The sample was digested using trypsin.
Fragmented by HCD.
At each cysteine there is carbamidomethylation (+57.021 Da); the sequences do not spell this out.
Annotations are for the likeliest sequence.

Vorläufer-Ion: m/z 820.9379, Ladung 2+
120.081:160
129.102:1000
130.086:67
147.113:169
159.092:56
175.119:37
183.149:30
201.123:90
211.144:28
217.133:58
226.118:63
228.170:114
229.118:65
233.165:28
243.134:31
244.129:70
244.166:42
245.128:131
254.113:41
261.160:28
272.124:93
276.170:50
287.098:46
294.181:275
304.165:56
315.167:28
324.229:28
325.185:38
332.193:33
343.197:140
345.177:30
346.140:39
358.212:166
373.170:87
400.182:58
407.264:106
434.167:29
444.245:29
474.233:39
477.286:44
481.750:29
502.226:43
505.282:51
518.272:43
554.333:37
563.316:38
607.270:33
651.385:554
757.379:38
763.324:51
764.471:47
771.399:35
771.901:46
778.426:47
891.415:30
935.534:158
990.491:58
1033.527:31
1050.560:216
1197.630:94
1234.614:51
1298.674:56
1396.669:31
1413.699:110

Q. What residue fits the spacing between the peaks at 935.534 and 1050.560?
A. The gap equals 115.026 and corresponds to asparagine (N) with deamidation, which has a residue mass of 115.027.

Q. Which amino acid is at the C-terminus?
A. Lysine (K).

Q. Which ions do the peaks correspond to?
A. 120.081: immonium F, 129.102: y1-H2O, 130.086: y1-NH3, 147.113: y1, 211.144: b2-NH3, 217.133: internal PF-CO, 228.170: b2, 233.165: internal FL-CO, 244.129: internal KD, 245.128: internal PF, 261.160: internal FL, 276.170: y2-H2O, 287.098: internal N[Deamidated]GN, 294.181: y2, 325.185: b3-H2O, 343.197: b3, 345.177: internal KDT, 358.212: internal LPF, 400.182: internal N[Deamidated]GNL, 407.264: y3, 434.167: internal FN[Deamidated]GN, 444.245: b4, 505.282: internal PFLF, 554.333: y4, 651.385: y5, 764.471: y6, 771.399: y13 2+, 771.901: y13 2+ 13C, 935.534: y8, 990.491: b9, 1033.527: y9-NH3, 1050.560: y9, 1197.630: y10, 1234.614: b11, 1298.674: y11, 1396.669: y12-NH3, 1413.699: y12

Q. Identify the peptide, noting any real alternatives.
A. VKDTFN[Deamidated]GNLPFLFK [high]

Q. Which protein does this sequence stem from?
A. Mannose-6-phosphate isomerase (MPI, P34949), residues 86 to 99.

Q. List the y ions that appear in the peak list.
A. y1, y2, y3, y4, y5, y6, y8, y9, y10, y11, y12 and y13.

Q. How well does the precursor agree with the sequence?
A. Using the theoretical m/z of 820.9378, one obtains an error of +0.2 ppm.

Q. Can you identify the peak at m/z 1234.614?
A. m/z 1234.614: b11, the first 11 residues (VKDTFNGNLPF), charge 1+.